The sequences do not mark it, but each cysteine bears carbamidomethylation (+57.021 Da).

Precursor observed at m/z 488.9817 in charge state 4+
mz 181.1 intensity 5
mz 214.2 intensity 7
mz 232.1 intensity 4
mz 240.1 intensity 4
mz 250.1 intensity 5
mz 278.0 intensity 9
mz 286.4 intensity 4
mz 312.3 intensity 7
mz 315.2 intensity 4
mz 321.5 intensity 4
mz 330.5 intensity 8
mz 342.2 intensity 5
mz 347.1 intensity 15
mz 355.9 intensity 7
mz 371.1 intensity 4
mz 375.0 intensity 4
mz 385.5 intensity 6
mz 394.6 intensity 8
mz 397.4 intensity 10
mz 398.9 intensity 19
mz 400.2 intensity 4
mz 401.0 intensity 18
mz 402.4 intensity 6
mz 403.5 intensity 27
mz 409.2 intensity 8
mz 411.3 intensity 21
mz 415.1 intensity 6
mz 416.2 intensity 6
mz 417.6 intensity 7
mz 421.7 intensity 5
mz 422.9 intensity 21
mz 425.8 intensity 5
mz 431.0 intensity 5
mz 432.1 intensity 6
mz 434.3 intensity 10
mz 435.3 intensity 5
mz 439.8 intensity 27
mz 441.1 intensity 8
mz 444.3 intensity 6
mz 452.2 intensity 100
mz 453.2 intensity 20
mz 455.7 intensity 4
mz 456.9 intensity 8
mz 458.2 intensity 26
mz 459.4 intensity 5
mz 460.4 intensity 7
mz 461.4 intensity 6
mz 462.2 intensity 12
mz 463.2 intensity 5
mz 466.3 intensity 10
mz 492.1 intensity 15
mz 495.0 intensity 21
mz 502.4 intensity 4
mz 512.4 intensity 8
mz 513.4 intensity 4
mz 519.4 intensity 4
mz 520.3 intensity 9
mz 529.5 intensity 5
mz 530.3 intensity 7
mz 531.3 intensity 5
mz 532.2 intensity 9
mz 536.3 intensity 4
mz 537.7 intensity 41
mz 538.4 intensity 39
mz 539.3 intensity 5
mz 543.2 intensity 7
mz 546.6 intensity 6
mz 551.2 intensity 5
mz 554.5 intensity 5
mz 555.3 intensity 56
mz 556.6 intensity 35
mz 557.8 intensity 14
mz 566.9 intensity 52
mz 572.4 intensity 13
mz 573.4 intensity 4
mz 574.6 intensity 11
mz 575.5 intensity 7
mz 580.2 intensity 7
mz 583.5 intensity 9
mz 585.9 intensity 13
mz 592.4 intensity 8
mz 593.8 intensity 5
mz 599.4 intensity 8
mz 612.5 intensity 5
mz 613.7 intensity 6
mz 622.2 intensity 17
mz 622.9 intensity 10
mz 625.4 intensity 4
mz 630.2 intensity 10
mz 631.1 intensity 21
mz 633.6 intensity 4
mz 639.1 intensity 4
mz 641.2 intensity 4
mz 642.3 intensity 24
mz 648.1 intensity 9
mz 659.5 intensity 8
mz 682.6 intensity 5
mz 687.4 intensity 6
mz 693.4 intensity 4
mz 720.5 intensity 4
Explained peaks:
232.1	y2
572.4	y5
659.5	y6
422.9	y8++
495.0	y10++
566.9	y12++
631.1	y13++
537.7	y16+++
556.6	y17+++
585.9	y18+++
347.1	b7++
411.3	b8++
439.8	b9++
555.3	b12++
648.1	b14++
642.3	y6-NH3
462.2	b5-H2O
573.4	y5 M+1
Ranked matches:
1. [Gln->pyro-Glu]-QSSGHGRQGSGSGQSPSRGR | confident
Mods: cyclisation to pyroglutamate on the N-terminus
Formula: C74H121N33O30
Mass error: +1.0 ppm
Share of listed intensity explained: 35%
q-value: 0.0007
Protein match: Hornerin (HRNR, Q86YZ3)
Species: Homo sapiens
Observed mass: 1951.898 Da
Residues the ladder does not order: Q1-S2, H5-R7, G11-S12, G13-Q14, P16-R18, G19-R20

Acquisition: Organisms in this study: Mus musculus and Rattus norvegicus. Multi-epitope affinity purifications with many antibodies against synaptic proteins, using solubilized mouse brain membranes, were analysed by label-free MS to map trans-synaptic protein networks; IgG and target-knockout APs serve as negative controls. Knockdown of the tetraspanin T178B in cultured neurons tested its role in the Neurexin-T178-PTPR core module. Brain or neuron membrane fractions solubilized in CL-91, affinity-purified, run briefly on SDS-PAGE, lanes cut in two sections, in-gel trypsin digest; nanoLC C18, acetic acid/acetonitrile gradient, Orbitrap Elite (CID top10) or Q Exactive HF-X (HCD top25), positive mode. Experimental condition: material: brain membrane fraction; treatment: affinity purification with anti-NRX1-3; method: Orbitrap Elite, CID top10. Proteins were digested with trypsin. Fragment masses are of low resolution, good to about 0.5 m/z.